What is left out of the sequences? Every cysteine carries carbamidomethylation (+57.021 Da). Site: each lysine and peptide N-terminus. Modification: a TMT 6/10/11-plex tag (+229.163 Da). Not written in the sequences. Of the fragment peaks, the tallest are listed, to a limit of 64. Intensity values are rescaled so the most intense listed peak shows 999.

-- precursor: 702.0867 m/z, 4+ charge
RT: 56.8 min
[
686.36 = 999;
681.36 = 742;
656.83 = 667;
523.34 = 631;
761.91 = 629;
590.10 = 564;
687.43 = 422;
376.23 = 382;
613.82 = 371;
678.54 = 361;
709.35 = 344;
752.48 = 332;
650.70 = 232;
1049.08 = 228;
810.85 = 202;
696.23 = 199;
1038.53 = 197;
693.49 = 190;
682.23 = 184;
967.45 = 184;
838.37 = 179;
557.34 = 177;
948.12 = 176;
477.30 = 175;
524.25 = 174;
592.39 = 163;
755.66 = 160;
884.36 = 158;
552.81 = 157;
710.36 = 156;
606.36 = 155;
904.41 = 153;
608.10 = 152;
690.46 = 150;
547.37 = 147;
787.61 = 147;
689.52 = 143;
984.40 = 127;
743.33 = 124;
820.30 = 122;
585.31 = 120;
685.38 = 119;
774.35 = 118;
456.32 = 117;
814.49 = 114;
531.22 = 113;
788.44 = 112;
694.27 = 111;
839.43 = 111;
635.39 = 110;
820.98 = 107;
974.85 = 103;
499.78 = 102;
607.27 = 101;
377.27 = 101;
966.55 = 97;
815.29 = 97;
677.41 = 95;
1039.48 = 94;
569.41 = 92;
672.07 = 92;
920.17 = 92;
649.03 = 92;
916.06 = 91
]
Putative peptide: SQLESHSDQNM[Oxidation]HQAEEWFK
Probability: 99%
Error: -1.9 ppm
Backbone bonds with an ion: 12 of 18
Protein's organism: Homo sapiens
Fragment annotation: y1 +K (376.23); y2 +F (523.34); y3 +W (709.35); y4 +E (838.37); y5 +E (967.45); y6 +A (1038.53); y12^2 (904.41); y13^2 +S (948.12); b5 (774.35); b6^2 +H (456.32); b7^2 +S (499.78); b8^2 +D (557.34); b10^2 +QN (678.54); b12^2 +M[Oxidation]H (820.30); b13^2 +Q (884.36); b13^3 (590.10); b14^2 +A (920.17); b14^3 (613.82); b15^2 +E (984.40); b15^3 (656.83); b16^2 +E (1049.08); b17^3 +W (761.91); y1 M+1 (377.27); y2 M+1 (524.25); y3 M+1 (710.36); y4 M+1 (839.43); y6 M+1 (1039.48)

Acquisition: Species: Homo sapiens. The enzyme used for digestion was trypsin. Precursors were fragmented using CID; instrument: Orbitrap Fusion. Fragment m/z values are accurate only to about 0.5.